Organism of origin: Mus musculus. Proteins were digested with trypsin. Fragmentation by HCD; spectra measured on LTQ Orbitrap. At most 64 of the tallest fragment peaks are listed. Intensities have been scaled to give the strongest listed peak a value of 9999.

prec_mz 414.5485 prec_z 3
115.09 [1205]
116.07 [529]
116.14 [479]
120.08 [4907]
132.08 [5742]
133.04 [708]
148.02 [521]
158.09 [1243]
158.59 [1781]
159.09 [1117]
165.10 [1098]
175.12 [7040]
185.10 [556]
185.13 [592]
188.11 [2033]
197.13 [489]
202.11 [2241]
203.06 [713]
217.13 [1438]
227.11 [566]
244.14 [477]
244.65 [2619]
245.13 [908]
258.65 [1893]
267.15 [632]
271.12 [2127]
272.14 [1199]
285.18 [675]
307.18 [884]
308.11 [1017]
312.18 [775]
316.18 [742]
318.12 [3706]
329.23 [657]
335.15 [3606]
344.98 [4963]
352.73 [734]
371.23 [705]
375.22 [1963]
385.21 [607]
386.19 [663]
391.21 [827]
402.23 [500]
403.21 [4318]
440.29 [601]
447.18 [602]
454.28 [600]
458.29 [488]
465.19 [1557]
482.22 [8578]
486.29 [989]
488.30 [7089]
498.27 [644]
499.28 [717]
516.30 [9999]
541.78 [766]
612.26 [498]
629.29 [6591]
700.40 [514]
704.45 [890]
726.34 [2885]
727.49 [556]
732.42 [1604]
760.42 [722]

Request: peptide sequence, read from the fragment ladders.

With m/z 414.5485 and charge 3+, the precursor has a neutral mass of 1240.624 Da.

y series from the C-terminal end, starting value H2O + H+ (19.018):
y1 175.12: +156.10 = R
y2 335.15: +160.03 = C(+57.02)
y3 482.22: +147.07 = F
y4 629.29: +147.07 = F
y5 726.34: +97.05 = P
MH+ minus the last y ion: 515.29 = a gap of unknown composition

The b-ion series, read from the N-terminus, with a start of 1.007 (one proton):
b? 316.18: +315.17 = a gap of unknown composition
b? 403.21: +87.03 = S
b? 516.30: +113.09 = L/I
b? 760.42: +244.12 = a gap (could be F + P, or L/I + M, in either order)
(MH+ - H2O) less the final b ion: 463.20 = a gap of unknown composition

What the steps support is [gap 315.17]SLPFFC[Carbamidomethyl]R; they leave the rest open. Read L as L or I.

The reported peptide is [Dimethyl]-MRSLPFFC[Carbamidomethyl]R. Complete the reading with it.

315.17: [Dimethyl]-MR, 315.173 by calculation
The whole peptide comes to 1240.621 Da, against 1240.624 measured.

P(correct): 0.90
Labelled peaks: {"b(4)": 516.30, "y(3)": 482.22, "a(4)": 488.30, "y(1)": 175.12, "y(4)": 629.29, "a(1)": 132.08, "F immonium": 120.08, "b(3)": 403.21, "y(2)-NH3": 318.12, "y(2)": 335.15, "y(5)": 726.34, "b(3)^2": 202.11, "a(3)": 375.22, "b(4)^2": 258.65, "b(2)^2": 158.59, "a(6)": 732.42, "y(3)-NH3": 465.19, "int. PF-CO": 217.13, "y(1)-NH3": 158.09, "int. FC[Carbamidomethyl]": 308.11, "int. PF": 245.13, "b(5)^2": 307.18, "y(8)^2": 541.78, "b(2)": 316.18, "b(6)": 760.42, "C(cam) immonium": 133.04, "b(3)-NH3": 386.19, "int. RSLP": 454.28, "y(4)-NH3": 612.26, "int. RS": 244.14}